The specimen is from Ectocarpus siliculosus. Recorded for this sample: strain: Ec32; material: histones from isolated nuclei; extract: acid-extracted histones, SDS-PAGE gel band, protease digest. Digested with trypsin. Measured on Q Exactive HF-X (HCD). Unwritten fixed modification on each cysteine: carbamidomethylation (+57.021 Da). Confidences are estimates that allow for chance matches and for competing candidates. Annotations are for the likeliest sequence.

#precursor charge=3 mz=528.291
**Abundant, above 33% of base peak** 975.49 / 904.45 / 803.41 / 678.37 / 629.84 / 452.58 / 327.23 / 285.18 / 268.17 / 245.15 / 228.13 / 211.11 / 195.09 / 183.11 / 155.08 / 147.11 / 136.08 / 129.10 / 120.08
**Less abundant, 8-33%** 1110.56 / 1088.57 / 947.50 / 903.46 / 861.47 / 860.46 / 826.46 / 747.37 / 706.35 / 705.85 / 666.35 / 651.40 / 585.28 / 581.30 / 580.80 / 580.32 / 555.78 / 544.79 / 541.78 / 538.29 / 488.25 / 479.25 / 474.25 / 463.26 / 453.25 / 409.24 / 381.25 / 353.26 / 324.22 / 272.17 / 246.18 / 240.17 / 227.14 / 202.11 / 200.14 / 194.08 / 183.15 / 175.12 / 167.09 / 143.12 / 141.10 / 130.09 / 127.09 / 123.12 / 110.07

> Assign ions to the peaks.
147.11	y1 +K
246.18	y2 +V
538.29	y4 +EY
666.35	y5 +Q
803.41	y6 +H
904.45	y7 +T
975.49	y8 +A
488.25	y8(2+)
1088.57	y9 +L
544.79	y9(2+)
629.84	y11(2+) +GI
678.37	y12(2+) +P
452.58	y12(3+)
228.13	b2 +LN
129.10	y1-H2O
130.09	y1-NH3
479.25	y8-H2O(2+)
211.11	b2-NH3
200.14	a2
268.17	int. PGI
381.25	int. PGIL
110.07	Imm-H
136.08	Imm-Y

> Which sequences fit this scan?
LNPGILATHQEYVK
Confidence: 99%
Also possible: none